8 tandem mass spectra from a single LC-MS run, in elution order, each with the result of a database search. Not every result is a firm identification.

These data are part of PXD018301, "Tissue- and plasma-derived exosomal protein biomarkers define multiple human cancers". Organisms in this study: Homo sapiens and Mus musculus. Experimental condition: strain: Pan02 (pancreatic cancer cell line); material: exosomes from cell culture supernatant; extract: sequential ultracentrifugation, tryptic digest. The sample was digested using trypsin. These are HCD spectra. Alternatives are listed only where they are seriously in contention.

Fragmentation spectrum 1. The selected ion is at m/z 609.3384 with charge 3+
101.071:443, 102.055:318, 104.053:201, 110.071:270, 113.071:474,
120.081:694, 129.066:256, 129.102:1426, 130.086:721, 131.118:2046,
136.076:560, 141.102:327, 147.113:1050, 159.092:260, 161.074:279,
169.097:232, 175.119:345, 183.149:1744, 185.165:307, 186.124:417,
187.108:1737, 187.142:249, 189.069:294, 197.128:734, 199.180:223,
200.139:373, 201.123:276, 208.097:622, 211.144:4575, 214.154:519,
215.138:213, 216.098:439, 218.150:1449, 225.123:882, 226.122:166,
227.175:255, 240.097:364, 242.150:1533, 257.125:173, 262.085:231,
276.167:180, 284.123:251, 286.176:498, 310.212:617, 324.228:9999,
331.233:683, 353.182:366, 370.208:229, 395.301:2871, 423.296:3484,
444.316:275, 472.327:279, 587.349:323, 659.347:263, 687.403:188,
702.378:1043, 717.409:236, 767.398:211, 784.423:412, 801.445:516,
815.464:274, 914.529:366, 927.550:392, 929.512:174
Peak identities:
242.15  b2
218.15  y2
129.10  y1-H2O
147.11  y1
225.12  b2-NH3
130.09  y1-NH3
331.23  y3
214.15  a2
801.45  y7
101.07  immonium Q
784.42  y7-NH3
200.14  y2-H2O
353.18  b3-NH3
914.53  y8
102.06  immonium E
201.12  y2-NH3
444.32  y4
370.21  b3
687.40  y6
Sequences that fit:
1. LQQLEDK[+57.0215]LNNELLAK, probability 35%
2. LQQLE[+57.0215]DKLNNELLAK, probability 20%
3. LQQLED[+57.0215]KLNNELLAK, probability 20%
4. anything else, probability 25%
Localization is not certain.

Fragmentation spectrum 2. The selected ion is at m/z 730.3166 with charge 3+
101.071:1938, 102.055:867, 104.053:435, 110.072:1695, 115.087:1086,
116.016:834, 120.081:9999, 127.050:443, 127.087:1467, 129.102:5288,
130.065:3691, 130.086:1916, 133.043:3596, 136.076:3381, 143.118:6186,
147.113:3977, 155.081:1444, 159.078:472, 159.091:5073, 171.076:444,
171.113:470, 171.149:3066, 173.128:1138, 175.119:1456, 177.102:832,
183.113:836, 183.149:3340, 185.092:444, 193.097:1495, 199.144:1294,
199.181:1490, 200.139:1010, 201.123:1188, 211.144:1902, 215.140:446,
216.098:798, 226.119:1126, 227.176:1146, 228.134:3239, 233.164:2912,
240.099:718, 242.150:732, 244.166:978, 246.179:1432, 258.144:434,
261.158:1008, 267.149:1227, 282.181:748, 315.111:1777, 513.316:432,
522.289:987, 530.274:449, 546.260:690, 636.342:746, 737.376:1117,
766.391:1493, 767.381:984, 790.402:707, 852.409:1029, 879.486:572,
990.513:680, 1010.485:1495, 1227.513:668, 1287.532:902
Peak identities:
120.08  immonium F
129.10  y1-H2O
159.09  immonium W
147.11  y1
133.04  immonium C(cam)
171.15  a2
130.09  y1-NH3
315.11  internal GPC[+57.0215]
1010.49  y9
246.18  y2
199.14  b2
737.38  y6
852.41  y7
522.29  y4
102.06  immonium E
636.34  y5
1227.51  y11
Sequences that fit:
1. VVGPC[+57.0215]WTC[+57.0215]GC[+57.0215]GTDTNFEVK isolated at M+2, probability 99%
Modified residues: carbamidomethylation on C5, carbamidomethylation on C8 and carbamidomethylation on C10; Order not fixed by the main ion series: G3-C8, G9-C10, G11-T12, F16-E17

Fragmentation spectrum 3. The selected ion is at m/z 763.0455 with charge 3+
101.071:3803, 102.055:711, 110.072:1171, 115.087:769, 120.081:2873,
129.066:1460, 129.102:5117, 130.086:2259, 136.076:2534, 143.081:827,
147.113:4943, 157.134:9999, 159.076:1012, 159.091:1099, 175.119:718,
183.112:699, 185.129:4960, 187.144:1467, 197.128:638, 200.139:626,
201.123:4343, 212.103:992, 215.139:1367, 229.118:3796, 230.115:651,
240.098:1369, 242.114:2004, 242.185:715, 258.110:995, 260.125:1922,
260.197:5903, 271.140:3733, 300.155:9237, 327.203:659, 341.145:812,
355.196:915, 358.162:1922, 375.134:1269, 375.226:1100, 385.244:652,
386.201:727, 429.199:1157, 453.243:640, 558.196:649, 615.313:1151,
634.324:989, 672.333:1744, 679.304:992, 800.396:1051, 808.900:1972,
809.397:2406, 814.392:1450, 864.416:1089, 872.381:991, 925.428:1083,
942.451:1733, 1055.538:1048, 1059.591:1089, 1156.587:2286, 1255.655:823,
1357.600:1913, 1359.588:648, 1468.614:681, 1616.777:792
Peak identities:
157.13  a2
300.16  b3
260.20  y2
129.10  y1-H2O
185.13  b2
147.11  y1
101.07  immonium Q
809.40  y14^2 13C
130.09  y1-NH3
808.90  y14^2
358.16  internal DLE
375.13  internal C[+57.0215]VD
375.23  y3
864.42  b8-NH3
1059.59  y9
634.32  y5
1616.78  y14
242.19  y2-H2O
102.06  immonium E
558.20  internal PNC[+57.0215]AD
Sequences that fit:
1. AIDLEQPNC[+57.0215]ADGRLVC[+57.0215]VDIK isolated at M+1, probability 90%
Modified residues: carbamidomethylation on C9 and carbamidomethylation on C16; Protein: Integrin alpha-7 (Itga7, Q61738); Position in protein: 531-550; Species: Mus musculus; Order not fixed by the main ion series: A1-I2, L4-Q6, P7-D11, G12-V15, C16-V17

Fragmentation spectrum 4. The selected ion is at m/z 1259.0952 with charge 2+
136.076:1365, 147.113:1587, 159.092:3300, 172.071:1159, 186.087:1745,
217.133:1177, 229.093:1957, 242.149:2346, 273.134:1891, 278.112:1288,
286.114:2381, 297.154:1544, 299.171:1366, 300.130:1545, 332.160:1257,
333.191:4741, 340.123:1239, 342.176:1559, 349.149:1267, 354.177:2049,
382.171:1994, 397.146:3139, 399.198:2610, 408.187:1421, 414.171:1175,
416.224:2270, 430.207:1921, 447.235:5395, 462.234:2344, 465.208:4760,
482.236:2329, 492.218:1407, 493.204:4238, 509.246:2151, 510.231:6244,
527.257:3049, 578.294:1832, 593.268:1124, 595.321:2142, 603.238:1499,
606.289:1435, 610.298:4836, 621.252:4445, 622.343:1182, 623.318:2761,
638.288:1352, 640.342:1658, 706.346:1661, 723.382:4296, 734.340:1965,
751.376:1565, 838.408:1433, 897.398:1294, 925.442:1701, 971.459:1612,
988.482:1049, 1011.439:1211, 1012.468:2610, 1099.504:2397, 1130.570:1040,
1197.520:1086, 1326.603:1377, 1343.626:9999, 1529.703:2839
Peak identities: no assignments
Sequences that fit: no confident match

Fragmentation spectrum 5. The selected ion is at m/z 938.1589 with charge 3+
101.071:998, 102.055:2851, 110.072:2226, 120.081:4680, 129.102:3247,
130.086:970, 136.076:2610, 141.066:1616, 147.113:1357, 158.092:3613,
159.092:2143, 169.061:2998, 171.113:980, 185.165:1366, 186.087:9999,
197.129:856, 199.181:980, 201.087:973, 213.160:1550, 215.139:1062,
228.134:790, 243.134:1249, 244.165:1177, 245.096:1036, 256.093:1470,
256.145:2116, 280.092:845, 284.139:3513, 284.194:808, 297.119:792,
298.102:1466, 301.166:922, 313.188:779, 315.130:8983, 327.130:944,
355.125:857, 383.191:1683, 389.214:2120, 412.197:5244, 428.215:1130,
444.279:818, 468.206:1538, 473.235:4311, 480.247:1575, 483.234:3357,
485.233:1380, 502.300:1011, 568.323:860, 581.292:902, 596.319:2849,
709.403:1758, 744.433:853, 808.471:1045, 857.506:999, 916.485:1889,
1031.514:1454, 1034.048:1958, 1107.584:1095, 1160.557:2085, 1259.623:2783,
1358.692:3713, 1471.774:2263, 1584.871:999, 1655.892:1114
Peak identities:
186.09  b2
315.13  b3
412.20  internal PWQ
120.08  immonium F
473.24  y4
1358.69  y12
158.09  a2
284.14  internal PW
483.23  internal PWQA
129.10  y1-H2O
169.06  b2-NH3
102.06  immonium E
596.32  internal PWQAL
1259.62  y11
1471.77  y13
159.09  immonium W
256.15  internal PW-CO
1160.56  y10
1034.05  y18^2
916.49  y8
709.40  internal PWQALI
213.16  internal IV
468.21  b5-NH3
298.10  b3-NH3
1031.51  y9
485.23  b5
185.17  internal IV-CO
147.11  y1
243.13  internal EL
428.22  b4
1655.89  y15
1107.58  y19^2
215.14  internal EL-CO
1584.87  y14
101.07  immonium Q
171.11  internal LG
201.09  internal AE
130.09  y1-NH3
327.13  internal PND
581.29  b6-NH3
197.13  internal VP
297.12  b3-H2O
313.19  internal QAL
Sequences that fit:
1. NAELGLFPWQALIVVEDTSRVPNDK isolated at M+1, probability 99%
Modified residues: none; Order not fixed by the main ion series: N1-A2, P8-Q10, T18-V21, P22-D24

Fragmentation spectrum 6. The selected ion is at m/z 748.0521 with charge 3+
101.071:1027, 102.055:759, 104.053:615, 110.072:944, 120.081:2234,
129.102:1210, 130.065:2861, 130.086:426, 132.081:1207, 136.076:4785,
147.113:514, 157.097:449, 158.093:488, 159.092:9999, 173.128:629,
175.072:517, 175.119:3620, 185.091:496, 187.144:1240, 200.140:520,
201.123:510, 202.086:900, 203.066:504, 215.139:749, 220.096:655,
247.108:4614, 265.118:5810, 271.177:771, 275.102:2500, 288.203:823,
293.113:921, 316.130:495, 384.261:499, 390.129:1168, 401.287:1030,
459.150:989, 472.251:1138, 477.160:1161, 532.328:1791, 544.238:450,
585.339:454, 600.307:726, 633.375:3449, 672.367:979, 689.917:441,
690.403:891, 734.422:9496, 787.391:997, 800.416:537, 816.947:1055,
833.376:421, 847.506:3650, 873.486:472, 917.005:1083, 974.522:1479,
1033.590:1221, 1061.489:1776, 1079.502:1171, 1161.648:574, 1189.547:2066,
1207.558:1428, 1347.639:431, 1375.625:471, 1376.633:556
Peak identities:
159.09  immonium W
734.42  y6
265.12  a2
136.08  immonium Y
847.51  y7
175.12  y1
633.38  y5
275.10  b2-H2O
1189.55  b10-H2O
532.33  y4
1061.49  b9-H2O
974.52  y16^2
1207.56  b10
187.14  internal LT-CO
1033.59  y8
1079.50  b9
390.13  b3-H2O
477.16  b4-H2O
472.25  internal SRLD
917.01  y15^2
816.95  y13^2
401.29  y3
101.07  immonium Q
293.11  b2
288.20  y2
271.18  y2-NH3
102.06  a1
215.14  internal LT
173.13  internal SI-CO
104.05  immonium M
1161.65  y9
1376.63  b11-H2O 13C
175.07  internal DS-CO
201.12  internal SI
203.07  internal DS
384.26  y3-NH3
158.09  y1-NH3
873.49  y14^2
1375.63  b11-H2O
833.38  b7-H2O
Sequences that fit:
1. EYDSISRLDQWLTTMLLR isolated at M+2, probability 99%
Modified residues: none; Order not fixed by the main ion series: E1-Y2, S6-D9

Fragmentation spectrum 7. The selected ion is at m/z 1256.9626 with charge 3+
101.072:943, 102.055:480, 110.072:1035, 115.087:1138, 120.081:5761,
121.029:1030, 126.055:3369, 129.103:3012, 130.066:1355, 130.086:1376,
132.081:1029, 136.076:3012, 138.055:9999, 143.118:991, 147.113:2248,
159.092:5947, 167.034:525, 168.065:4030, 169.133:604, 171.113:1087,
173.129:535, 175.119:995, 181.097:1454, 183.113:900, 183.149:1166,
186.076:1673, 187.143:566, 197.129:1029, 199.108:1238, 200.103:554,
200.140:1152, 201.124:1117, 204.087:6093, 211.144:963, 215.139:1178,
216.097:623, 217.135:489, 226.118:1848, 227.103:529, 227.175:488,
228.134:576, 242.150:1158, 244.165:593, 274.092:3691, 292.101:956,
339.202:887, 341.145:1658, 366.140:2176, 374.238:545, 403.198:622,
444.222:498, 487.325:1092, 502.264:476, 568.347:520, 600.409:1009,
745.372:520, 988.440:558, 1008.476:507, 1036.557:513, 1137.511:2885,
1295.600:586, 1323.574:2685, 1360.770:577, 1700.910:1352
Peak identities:
159.09  immonium W
120.08  immonium F
129.10  y1-H2O
1137.51  b9
1323.57  b10
147.11  y1
341.15  internal PQD
130.09  y1-NH3
1700.91  y15
487.33  y4
600.41  y5
101.07  immonium Q
403.20  internal PTFG
244.17  y4^2
1295.60  a10
1360.77  y12
374.24  y3
1008.48  b8
102.06  immonium E
502.26  internal PTFGV
Sequences that fit:
1. RWVTFC[+57.0215]SAEWPTFGVGWPQDGTFNLDIILQVK isolated at M+1, probability 90%
Modified residues: carbamidomethylation on C6; Order not fixed by the main ion series: R1-A8, P11-W17, P18-D20, G21-I27, Q30-V31

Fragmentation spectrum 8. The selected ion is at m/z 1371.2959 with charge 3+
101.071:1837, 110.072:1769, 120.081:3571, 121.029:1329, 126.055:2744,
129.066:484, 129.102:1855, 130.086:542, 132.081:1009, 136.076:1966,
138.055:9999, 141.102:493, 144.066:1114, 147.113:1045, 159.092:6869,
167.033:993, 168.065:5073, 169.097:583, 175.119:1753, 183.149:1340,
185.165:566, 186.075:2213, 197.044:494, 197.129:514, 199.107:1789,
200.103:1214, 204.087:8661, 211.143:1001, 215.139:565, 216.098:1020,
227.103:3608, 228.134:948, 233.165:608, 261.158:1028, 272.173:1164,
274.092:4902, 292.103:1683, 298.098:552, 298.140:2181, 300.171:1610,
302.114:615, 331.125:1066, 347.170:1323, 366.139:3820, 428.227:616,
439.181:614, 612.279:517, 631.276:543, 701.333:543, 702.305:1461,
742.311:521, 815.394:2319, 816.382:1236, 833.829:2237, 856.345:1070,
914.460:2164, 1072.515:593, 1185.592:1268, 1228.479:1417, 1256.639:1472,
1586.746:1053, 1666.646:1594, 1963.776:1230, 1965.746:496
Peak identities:
159.09  immonium W
120.08  immonium F
815.39  b7
833.83  y13^2
298.14  internal PEA
914.46  b8
136.08  immonium Y
110.07  immonium H
175.12  y1
1666.65  y13
1256.64  b12
702.31  b6
1228.48  y9
1185.59  b11
1963.78  y16
856.35  y6
331.13  internal SGAD
1586.75  b16
216.10  internal ASG
439.18  internal PPED
1072.52  b10
298.10  b2
631.28  b5
742.31  y5
Sequences that fit:
1. HC[+57.0215]GYLALVSALASGADWLFIPEAPPEDGWENFMC[+57.0215]ER isolated at M+3, probability 90%
Modified residues: carbamidomethylation on C2 and carbamidomethylation on C34; Order not fixed by the main ion series: H1-C2, G3-L5, S9-A10, S13-D16, W17-I20, P21-A23, P24-D27, G28-E30, F32-E35